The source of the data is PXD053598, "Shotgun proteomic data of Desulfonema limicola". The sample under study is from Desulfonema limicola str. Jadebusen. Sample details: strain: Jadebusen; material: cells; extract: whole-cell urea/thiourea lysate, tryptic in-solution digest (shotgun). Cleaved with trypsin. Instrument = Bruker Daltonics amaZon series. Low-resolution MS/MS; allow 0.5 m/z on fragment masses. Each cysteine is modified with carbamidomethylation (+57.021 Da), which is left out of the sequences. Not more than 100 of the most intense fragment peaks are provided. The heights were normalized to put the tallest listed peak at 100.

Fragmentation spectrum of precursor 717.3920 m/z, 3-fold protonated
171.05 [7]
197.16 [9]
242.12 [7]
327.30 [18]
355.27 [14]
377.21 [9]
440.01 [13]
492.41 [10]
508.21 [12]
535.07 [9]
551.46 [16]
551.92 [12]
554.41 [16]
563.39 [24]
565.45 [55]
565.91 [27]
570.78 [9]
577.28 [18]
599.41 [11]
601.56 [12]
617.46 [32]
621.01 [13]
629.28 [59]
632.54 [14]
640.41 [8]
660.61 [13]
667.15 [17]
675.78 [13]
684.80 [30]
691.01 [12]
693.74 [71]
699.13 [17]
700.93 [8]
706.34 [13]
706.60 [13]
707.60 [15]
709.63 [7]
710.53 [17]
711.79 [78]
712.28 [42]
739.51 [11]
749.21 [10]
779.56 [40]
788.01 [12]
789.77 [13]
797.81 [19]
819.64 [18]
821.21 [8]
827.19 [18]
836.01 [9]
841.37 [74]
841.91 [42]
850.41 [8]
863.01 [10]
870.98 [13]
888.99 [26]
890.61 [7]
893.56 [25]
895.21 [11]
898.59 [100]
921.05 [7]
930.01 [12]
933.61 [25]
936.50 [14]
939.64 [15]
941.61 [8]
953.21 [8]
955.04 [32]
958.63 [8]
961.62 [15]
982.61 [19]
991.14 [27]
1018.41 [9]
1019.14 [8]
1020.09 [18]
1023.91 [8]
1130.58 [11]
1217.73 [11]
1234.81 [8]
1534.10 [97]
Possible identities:
#1 LGALDFFEKPVNLESLTEK [0.99]
Cleavages seen: 14 of 18
Protein: Two component system response regulator (dnl_53200, A0A975GJD0)
Location: 95-113
Taxon: Desulfonema limicola
Precursor neutral mass: 2149.154 Da
Stretches of unproven order: P10-V11, S15-L16, T17-K19
Identified fragments: 171.05 (b2) | 242.12 (b3) | 327.30 (a4) | 355.27 (b4) | 377.21 (y3) | 565.45 (y10^2) | 577.28 (y5) | 599.41 (b6-H2O or y15^3) | 617.46 (b6) | 629.28 (y11^2) | 693.74 (y12^2) | 706.60 (y6) | 711.79 (prec-H2O^3) | 819.64 (y7) | 841.37 (y14^2) | 893.56 (b8) | 898.59 (y15^2) | 933.61 (y8) | 955.04 (y16^2) | 1019.14 (y18^2) | 1217.73 (b11) | 1534.10 (y13)